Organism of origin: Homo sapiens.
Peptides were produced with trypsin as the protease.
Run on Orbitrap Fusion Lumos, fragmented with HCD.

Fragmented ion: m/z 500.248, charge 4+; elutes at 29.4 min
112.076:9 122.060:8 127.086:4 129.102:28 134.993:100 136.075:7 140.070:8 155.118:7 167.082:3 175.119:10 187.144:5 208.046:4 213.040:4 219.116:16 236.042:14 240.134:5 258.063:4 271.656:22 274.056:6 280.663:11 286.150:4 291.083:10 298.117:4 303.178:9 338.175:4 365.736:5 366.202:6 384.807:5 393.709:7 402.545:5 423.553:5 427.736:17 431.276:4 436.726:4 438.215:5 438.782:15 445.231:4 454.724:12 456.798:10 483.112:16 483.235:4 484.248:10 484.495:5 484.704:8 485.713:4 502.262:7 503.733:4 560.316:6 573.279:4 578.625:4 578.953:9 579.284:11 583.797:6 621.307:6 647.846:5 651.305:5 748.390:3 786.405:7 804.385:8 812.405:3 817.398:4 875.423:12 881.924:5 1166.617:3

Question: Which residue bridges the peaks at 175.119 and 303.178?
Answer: With a residue mass of 128.059, glutamine (Q) matches the gap of 128.059.

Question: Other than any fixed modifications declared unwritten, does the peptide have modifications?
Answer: Yes, it is modified: oxidation on M1.

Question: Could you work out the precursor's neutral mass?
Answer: 1996.963 Da; that is (m/z − 1.00728) times 4.

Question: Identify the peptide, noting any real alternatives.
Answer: {"M(ox)VQEAEKYKAEDEKQR": 0.99}

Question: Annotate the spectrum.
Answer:
* 136.075 = immonium Y
* 175.119 = y1
* 219.116 = a2
* 271.656 = y4-18^2
* 280.663 = y4^2
* 286.150 = y2-17
* 303.178 = y2
* 338.175 = y5^2
* 431.276 = y3
* 438.215 = y7^2
* 484.248 = p-64^4
* 484.495 = p-64^4 M+1
* 502.262 = y8^2
* 560.316 = y4
* 583.797 = y9^2
* 647.846 = y10^2
* 804.385 = y6
* 812.405 = y13^2
* 875.423 = y7

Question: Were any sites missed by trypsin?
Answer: 3: after K7, K9 and K14.